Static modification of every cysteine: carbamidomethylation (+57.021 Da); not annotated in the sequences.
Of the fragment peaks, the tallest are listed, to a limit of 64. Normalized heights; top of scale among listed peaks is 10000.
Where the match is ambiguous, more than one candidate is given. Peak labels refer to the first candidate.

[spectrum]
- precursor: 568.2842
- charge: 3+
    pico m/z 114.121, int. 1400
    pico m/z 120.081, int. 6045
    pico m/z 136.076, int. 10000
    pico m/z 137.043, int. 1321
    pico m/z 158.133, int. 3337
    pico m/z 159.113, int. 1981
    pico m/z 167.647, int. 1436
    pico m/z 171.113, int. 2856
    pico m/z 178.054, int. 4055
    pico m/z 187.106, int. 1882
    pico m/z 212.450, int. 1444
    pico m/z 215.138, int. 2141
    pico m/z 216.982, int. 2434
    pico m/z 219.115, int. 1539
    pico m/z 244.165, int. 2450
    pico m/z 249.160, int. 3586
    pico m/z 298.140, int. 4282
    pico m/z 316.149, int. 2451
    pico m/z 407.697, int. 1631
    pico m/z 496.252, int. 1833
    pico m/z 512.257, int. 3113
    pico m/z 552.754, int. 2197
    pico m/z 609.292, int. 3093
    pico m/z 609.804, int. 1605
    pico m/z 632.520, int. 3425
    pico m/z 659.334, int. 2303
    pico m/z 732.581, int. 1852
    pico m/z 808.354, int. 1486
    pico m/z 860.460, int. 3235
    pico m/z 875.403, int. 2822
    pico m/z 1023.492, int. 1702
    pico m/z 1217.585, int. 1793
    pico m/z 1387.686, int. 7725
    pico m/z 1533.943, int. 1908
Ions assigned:
120.081 imm(F)
298.140 b3-H2O
316.149 b3
512.257 y4
552.754 y9^2+
609.292 y10^2+
659.334 y5
875.403 y7
1217.585 y10
1387.686 y12
Matches:
1) (ac)-SSVAVLTQESFAEHR (90%)
Modifications: acetylation on the N-terminus; Precursor error: -0.8 ppm; Bonds covered: 6 of 14; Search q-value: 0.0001; Protein: Vigilin (HDLBP, Q00341); Residues: 2-16; Protein's organism: Homo sapiens; Neutral mass: 1701.831 Da; Residues whose order the peaks leave open: S1-V3, A4-V5, T7-Q8, E9-S10, A12-R15

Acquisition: The origin of the sample is Homo sapiens. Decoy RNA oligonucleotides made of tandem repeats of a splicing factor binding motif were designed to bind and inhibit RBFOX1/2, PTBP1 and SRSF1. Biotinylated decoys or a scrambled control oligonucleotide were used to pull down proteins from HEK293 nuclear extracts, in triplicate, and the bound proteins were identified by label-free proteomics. Sample details: strain: HEK293; material: nuclear extract; extract: biotinylated RNA oligonucleotide pull-down. Protease for the digest: trypsin. Instrument: Q Exactive. Processing: isotope clusters collapsed and converted to charge 1; other peaks left as measured.